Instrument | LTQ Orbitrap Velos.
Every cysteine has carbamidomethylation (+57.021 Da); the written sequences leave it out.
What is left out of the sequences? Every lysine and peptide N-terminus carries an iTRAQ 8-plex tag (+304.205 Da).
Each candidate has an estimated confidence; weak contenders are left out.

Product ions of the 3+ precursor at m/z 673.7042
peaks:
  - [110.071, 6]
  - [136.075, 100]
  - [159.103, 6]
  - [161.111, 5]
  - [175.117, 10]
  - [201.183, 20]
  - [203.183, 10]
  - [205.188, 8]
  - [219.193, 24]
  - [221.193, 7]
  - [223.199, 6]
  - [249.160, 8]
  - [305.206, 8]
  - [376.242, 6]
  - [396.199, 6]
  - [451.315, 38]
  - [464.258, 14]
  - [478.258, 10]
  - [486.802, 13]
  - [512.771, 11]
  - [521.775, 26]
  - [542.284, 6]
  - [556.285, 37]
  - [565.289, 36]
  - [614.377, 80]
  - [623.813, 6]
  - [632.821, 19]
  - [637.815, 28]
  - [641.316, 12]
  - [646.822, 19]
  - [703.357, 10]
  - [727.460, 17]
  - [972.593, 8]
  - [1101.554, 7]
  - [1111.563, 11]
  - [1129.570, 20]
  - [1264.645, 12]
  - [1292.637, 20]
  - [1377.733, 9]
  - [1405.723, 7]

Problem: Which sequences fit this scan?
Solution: RTETYSSYIYK
Probability: 99%

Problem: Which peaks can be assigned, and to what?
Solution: 136.075 (Imm-Y), 614.377 (y2), 451.315 (y1), 556.285 (b7-H2O 2+), 565.289 (b7 2+), 637.815 (b8-H2O 2+), 521.775 (b6 2+), 1129.570 (b7), 1292.637 (b8), 646.822 (b8 2+), 727.460 (y3), 1264.645 (a8), 1111.563 (b7-H2O), 512.771 (b6-H2O 2+), 478.258 (b5 2+), 703.357 (b9 2+), 1377.733 (a9), 305.206 (intact tag), 1405.723 (b9)

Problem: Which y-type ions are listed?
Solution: y1, y2 and y3.

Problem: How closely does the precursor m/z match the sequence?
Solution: Expected m/z 673.7051; deviation -1.3 ppm.

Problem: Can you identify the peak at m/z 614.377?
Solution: m/z 614.377 is due to y2, that is, the last 2 residues (YK), charge 1+.